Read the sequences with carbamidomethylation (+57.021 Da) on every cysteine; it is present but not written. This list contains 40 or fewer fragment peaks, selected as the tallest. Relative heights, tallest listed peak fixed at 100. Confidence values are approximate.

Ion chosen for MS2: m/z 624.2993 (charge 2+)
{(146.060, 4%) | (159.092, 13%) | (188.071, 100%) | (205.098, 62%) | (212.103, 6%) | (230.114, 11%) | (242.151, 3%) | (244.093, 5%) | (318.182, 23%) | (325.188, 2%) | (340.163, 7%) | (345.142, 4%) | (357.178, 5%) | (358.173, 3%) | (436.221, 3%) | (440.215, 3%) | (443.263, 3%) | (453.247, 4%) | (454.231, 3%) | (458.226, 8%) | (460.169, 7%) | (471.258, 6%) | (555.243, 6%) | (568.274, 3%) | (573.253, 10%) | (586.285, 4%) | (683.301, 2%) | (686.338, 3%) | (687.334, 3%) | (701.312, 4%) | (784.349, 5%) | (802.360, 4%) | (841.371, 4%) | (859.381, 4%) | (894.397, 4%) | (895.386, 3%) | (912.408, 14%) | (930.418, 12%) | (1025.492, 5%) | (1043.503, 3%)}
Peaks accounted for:
- 205.098: y1
- 318.182: y2
- 912.408: b10-H2O
- 159.092: imm W
- 930.418: b10
- 230.114: b3
- 458.226: int(TQLD)
- 340.163: b4-H2O
- 212.103: b3-H2O
- 471.258: b5
- 1025.492: b11-H2O
- 357.178: int(QLD)
- 244.093: int(DGA)
- 784.349: b8-H2O
- 859.381: b9
- 841.371: b9-H2O
- 586.285: b6
- 453.247: b5-H2O
- 802.360: b8
- 345.142: int(TDGA)
- 242.151: int(QL)
- 568.274: b6-H2O
- 1043.503: b11
- 358.173: b4
- 454.231: b5-NH3
- 687.334: b7
- 443.263: a5
First choice: GATQLDTDGALW
Chance of being right: 99%
Alternative assignments: n/a
Elemental formula: C54H82N14O20
Theoretical neutral mass: 1246.5830 Da
Error: +0.9 ppm
Backbone bonds with an ion: 9 of 11
Species: Homo sapiens
Stretches of unproven order: G1-T3

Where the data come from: Sampled organism(s): Homo sapiens. Recorded for this sample: method: Orbitrap Fusion Lumos, chymotrypsin digest, EThcD. The protease here was chymotrypsin. Ions fragmented via HCD.